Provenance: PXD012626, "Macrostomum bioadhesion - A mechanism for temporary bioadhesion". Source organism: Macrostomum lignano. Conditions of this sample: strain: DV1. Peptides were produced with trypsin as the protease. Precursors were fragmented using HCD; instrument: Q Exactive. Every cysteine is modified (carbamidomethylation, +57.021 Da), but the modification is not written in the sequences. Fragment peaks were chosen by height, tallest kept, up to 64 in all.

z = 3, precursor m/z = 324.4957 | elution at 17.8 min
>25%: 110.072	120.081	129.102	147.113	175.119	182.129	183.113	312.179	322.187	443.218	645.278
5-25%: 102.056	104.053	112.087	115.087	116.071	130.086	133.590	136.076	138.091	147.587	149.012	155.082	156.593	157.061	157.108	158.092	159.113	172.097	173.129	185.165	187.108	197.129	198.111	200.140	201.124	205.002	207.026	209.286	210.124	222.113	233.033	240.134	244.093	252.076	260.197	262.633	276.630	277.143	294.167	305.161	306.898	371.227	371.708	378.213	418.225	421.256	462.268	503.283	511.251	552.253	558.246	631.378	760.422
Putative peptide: QVVSDMHR
Reliability: almost certain, 99%
Not ruled out: -
Elemental formula: C39H66N14O13S
Precursor error: -0.2 ppm
Explained intensity: 36%
Residues whose order the peaks leave open: Q1-V3
Peak labels:
y1 175.119
y2 312.179
y2++ 156.593
y3 443.218
y3++ 222.113
y4 558.246
y5 645.278
y1-H2O 157.108
y1-NH3 158.092
y2-H2O 294.167
b2-H2O 210.124
b5-H2O 511.251
a2 200.140
imm M 104.053
imm H 110.072
imm R-NH3 112.087